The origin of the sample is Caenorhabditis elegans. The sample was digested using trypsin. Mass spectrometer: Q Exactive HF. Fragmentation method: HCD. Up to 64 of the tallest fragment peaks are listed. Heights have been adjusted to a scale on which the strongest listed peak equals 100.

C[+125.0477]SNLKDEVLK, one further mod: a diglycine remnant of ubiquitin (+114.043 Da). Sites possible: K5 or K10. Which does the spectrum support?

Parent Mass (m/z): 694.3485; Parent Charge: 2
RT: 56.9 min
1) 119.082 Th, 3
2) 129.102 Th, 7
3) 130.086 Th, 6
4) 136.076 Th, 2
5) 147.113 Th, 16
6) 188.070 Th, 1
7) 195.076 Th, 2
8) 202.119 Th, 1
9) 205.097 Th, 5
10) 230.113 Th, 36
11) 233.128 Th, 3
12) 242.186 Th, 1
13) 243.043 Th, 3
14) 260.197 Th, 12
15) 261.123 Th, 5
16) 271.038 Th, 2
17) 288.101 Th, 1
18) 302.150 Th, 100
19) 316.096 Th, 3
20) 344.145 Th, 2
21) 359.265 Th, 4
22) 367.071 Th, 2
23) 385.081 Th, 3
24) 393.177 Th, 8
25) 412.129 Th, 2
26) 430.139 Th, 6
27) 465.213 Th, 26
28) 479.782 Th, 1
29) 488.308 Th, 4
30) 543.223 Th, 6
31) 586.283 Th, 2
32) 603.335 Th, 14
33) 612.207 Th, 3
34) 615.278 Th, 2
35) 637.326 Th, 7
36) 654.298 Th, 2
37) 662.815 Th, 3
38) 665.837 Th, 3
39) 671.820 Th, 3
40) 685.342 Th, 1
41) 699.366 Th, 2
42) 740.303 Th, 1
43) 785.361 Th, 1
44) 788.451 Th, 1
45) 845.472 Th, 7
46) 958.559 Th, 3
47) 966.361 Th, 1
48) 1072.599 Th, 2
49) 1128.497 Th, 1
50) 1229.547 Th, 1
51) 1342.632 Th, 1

Ion evidence (y1 at 147.113, y2 at 260.197 and y5 at 603.335) fits K5, not K10. Assigned site K5: C[+125.0477]SNLK[+114.0429]DEVLK.

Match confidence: high
Assigned peaks: y1 +K (147.113), y2 +L (260.197), y3 +V (359.265), y4 +E (488.308), y5 +D (603.335), y6 +K[+114.0429] (845.472), y7 +L (958.559), y7²⁺ (479.782), y8 +N (1072.599), b2 +C[+125.0477]S (316.096), b3 +N (430.139), b4 +L (543.223), b5 +K[+114.0429] (785.361), b8 +DEV (1128.497), y1-H2O (129.102), y1-NH3 (130.086), y2-H2O (242.186), b3-H2O (412.129), a2 (288.101), precursor-H2O²⁺ (685.342), int. DEV (344.145), int. K[+114.0429]DEV (586.283)